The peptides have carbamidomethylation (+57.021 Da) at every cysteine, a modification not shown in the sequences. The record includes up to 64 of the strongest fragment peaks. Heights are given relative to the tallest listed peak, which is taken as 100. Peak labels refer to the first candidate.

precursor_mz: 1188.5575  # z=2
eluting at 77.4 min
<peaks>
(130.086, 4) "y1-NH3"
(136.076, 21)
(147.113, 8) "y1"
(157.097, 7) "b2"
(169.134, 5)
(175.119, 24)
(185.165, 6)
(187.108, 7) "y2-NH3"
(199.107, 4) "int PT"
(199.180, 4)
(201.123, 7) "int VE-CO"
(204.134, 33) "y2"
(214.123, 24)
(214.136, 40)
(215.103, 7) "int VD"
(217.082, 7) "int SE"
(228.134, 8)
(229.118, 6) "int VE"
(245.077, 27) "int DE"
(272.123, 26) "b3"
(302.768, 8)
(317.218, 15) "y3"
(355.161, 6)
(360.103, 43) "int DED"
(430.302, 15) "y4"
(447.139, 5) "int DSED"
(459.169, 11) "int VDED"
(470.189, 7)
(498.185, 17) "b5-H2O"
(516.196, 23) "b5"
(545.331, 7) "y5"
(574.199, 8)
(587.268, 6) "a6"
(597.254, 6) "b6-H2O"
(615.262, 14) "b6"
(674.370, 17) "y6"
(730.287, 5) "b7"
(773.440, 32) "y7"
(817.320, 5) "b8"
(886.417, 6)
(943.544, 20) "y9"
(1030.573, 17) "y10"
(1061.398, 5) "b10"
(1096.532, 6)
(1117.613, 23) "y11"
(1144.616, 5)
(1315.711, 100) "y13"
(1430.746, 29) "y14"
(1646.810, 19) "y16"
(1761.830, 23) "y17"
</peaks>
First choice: GVDEDVDSEDPTSSGIVEDLIGK
Conf.: 99%
Elemental formula: C98H158N24O44
Mass error: +5.9 ppm
Bonds covered: 18 of 22
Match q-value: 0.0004
Precursor neutral mass: 2375.100 Da
Order not fixed by the main ion series: G1-V2, E4-D5, P11-T12, G15-I16

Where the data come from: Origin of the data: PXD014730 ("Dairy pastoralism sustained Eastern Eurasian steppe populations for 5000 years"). Experimental condition: organism: Homo sapiens (ancient); material: dental calculus; extract: demineralized, SP3 protein extraction. Protein cleavage by trypsin. MS used: Q Exactive.